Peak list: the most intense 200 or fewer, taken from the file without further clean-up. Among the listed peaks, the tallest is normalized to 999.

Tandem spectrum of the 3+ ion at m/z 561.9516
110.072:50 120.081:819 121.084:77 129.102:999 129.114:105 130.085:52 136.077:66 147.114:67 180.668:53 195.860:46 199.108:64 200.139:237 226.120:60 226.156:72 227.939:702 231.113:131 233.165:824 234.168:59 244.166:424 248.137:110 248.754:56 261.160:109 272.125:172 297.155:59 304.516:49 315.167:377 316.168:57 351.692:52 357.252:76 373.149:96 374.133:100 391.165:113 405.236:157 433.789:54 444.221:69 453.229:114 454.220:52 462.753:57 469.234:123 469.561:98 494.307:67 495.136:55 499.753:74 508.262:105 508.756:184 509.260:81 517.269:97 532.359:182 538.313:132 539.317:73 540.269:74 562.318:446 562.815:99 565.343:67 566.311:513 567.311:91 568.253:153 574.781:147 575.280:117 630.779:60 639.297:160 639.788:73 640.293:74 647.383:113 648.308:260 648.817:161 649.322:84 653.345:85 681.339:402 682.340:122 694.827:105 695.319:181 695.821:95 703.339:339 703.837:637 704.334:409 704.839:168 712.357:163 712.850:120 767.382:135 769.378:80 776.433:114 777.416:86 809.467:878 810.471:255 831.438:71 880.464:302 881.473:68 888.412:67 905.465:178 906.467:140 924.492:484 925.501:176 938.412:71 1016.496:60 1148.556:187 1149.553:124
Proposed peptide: FIQFDQEEDTKRK
Estimated probability: 99%
Precursor mass error: +3.9 ppm | Explained intensity: 43% | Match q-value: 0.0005 | Protein: Ufm1-specific protease 2 (Ufsp2, Q99K23) | Location: 79-91 | Species: Mus musculus
Peak identities:
m/z 129.102: y1-H2O
m/z 233.165: a2
m/z 120.081: imm. F
m/z 703.837: y11-NH3²⁺
m/z 704.334: y11-NH3²⁺+i
m/z 703.339: y11-H2O²⁺
m/z 648.308: y10²⁺
m/z 1148.556: y9
m/z 508.756: y8-NH3²⁺
m/z 532.359: y4
m/z 905.465: y7
m/z 704.839: y11-NH3²⁺+2i
m/z 712.357: y11²⁺
m/z 639.297: y10-H2O²⁺
m/z 574.781: y9²⁺
m/z 906.467: y7+i
m/z 1149.553: y9+i
m/z 575.280: y9²⁺+i
m/z 453.229: y7²⁺
m/z 776.433: y6
m/z 647.383: y5
m/z 391.165: int. QFD
m/z 261.160: b2
m/z 508.262: y8-H2O²⁺
m/z 129.114: imm. R
m/z 517.269: y8²⁺
m/z 509.260: y8-NH3²⁺+i
m/z 769.378: b12²⁺
m/z 121.084: imm. F+i
m/z 147.114: y1
m/z 1016.496: y8-NH3
m/z 234.168: a2+i
m/z 130.085: y1-NH3

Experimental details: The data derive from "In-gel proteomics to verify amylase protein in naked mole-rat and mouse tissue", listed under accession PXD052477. Organisms in this study: Mus musculus and Heterocephalus glaber. The sample: extract: in-gel tryptic digest. For digestion, trypsin was used. For these measurements the instrument was Orbitrap Exploris 480 and fragmentation was done by HCD.